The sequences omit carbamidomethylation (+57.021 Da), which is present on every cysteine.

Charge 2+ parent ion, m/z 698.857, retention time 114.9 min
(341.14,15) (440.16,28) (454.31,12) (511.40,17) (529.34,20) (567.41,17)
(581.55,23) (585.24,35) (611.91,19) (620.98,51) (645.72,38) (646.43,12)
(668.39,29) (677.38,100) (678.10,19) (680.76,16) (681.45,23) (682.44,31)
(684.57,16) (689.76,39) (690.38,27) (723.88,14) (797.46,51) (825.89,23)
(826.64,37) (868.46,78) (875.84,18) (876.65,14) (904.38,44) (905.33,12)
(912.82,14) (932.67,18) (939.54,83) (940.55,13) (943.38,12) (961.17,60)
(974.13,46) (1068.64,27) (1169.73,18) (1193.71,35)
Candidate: [Carbamyl]-LATEAADDILHGK (confidence 70%)
Fragment matches:
341.14 y3
440.16 b4-H2O
454.31 y4
511.40 b5-H2O
529.34 b5
567.41 y5
585.24 y11++
611.91 y12-H2O++
620.98 y12++
682.44 y6
689.76 parent-H2O++
797.46 y7
868.46 y8
939.54 y9
940.55 y9 isotope
943.38 b9
1068.64 y10
1169.73 y11
1193.71 b11

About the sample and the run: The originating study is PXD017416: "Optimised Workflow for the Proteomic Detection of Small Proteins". The sample analysed here came from Bacillus subtilis subsp. subtilis str. 168. The digesting enzyme was trypsin. Note that fragmentation was by CID. MS2 resolution: low (0.5 m/z tolerance).